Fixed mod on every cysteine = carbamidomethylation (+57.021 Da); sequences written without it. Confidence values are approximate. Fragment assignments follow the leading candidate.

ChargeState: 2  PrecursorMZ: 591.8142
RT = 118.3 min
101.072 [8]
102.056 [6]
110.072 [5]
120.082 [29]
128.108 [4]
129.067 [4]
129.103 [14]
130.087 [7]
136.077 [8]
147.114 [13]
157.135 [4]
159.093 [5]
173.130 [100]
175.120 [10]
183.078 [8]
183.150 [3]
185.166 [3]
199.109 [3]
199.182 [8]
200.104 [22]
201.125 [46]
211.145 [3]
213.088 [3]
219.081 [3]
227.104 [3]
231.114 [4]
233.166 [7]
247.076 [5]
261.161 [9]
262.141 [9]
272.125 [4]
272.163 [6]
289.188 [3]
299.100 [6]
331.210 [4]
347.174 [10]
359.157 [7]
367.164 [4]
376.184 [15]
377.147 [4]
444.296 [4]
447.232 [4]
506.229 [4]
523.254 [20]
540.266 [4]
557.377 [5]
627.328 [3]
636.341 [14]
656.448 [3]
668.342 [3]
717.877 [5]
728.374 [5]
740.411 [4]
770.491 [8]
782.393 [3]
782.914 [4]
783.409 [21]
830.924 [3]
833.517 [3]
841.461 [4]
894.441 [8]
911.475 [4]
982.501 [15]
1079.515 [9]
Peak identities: 147.114 [y1 +K], 262.141 [y2 +D], 376.184 [y3 +N], 523.254 [y4 +F], 636.341 [y5 +L], 783.409 [y6 +F], 911.475 [y7 +Q], 982.501 [y8 +A], 201.125 [b2 +SL], 272.163 [b3 +A], 129.103 [y1-H2O], 130.087 [y1-NH3], 359.157 [y3-NH3], 506.229 [y4-NH3], 894.441 [y7-NH3], 447.232 [y7-H2O++], 173.130 [a2], 200.104 [internal-AQ], 233.166 [internal-FL-CO], 261.161 [internal-FL], 347.174 [internal-AQF], 377.147 [internal-FND], 101.072 [immonium Q], 120.082 [immonium F]
Sequence: SLAQFLFNDK (0.99)
Modifications: none
Calculated monoisotopic mass: 1181.6081 Da
Precursor error: +4.9 ppm
Intensity explained: 68%
Cleavages seen: 8 of 9
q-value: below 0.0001
Organism: Candida albicans

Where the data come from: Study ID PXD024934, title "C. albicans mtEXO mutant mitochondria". Sample species: Candida albicans. Recorded for this sample: material: isolated mitochondria; extract: FASP trypsin digest. Cleavage enzyme: trypsin. Instrument and fragmentation method: LTQ Orbitrap Elite, HCD.